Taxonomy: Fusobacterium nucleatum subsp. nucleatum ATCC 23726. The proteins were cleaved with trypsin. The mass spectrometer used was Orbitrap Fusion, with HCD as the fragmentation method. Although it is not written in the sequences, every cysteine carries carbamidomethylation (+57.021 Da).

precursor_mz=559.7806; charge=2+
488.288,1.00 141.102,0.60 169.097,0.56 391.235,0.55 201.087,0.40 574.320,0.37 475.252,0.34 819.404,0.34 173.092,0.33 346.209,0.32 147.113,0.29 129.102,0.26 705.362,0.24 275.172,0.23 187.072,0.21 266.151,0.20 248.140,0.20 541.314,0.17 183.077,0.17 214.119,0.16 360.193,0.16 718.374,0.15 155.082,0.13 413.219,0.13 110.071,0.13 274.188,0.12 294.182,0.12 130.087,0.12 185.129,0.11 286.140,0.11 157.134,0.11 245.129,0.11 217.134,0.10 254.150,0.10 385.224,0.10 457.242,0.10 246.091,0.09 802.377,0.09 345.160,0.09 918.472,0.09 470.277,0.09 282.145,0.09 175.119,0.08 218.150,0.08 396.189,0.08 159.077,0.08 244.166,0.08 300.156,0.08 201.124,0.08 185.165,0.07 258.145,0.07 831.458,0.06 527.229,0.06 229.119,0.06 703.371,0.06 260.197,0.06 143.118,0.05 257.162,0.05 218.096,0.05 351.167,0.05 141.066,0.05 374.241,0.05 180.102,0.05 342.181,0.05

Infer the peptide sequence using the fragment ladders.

The precursor ion (m/z 559.7806, charge 2+) has a neutral mass of 1117.547 Da.

From a start of water plus a proton (19.018), the y ions read from the C-terminal end:
y1 147.113: +128.095 = K
y2 218.150: +71.037 = A
y3 275.172: +57.022 = G
y4 346.209: +71.037 = A
y5 475.252: +129.043 = E
y6 574.320: +99.068 = V
y7 705.362: +131.042 = M
y8 819.404: +114.042 = N
y9 918.472: +99.068 = V
Last y -> MH+ (whole peptide): 200.08 = a gap that may be A + E (this step gives no order)

Series: b; read from: N-terminus; start: a proton (1.007):
b2 201.087: +200.080 = a gap that may be A + E (this step gives no order)
b3 300.156: +99.069 = V

Combined: <gap 200.080>VNMVEAGAK. These steps give only the mass of each gap.

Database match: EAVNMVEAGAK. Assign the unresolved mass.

- EA: calculated 200.080, observed 200.080
Peptide mass: 1117.544 Da (calculated).

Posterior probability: 0.99
Fragment ions: y1 (147.113) | y2 (218.150) | y3 (275.172) | y4 (346.209) | y5 (475.252) | y6 (574.320) | y7 (705.362) | y8 (819.404) | y9 (918.472) | b2 (201.087) | b3 (300.156) | y1-18 (129.102) | y1-17 (130.087) | y2-17 (201.124) | y3-18 (257.162) | y3-17 (258.145) | y5-18 (457.242) | y8-17 (802.377) | b2-18 (183.077) | b3-18 (282.145) | b4-18 (396.189) | b5-18 (527.229) | a2 (173.092) | internal-VNM (345.160)